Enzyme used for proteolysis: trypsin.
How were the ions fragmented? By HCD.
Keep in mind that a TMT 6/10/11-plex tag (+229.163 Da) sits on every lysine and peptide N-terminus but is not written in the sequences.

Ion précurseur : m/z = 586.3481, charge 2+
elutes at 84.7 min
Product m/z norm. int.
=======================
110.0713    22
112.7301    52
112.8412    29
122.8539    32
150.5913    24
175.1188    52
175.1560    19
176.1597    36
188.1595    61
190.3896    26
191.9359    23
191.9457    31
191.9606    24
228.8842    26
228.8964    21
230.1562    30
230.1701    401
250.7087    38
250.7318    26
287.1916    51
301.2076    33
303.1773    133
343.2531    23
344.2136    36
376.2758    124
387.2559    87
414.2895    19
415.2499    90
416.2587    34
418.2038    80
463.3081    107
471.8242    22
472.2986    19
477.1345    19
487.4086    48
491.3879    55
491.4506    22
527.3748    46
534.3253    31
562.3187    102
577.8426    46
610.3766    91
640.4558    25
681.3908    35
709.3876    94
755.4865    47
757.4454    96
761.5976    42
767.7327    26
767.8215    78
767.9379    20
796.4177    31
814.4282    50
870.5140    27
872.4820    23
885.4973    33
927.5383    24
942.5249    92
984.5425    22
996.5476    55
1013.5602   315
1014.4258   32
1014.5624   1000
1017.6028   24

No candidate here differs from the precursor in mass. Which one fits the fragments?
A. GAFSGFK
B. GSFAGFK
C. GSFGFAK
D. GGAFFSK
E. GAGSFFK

D.

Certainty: firm
Interpreted peaks:
y1	376.2758
y2	463.3081
y3	610.3766
y4	757.4454
y6	885.4973
b1	287.1916
b2	344.2136
b3	415.2499
b4	562.3187
b5	709.3876
b6	796.4177
a3	387.2559
a4	534.3253
a5	681.3908
intact tag	230.1701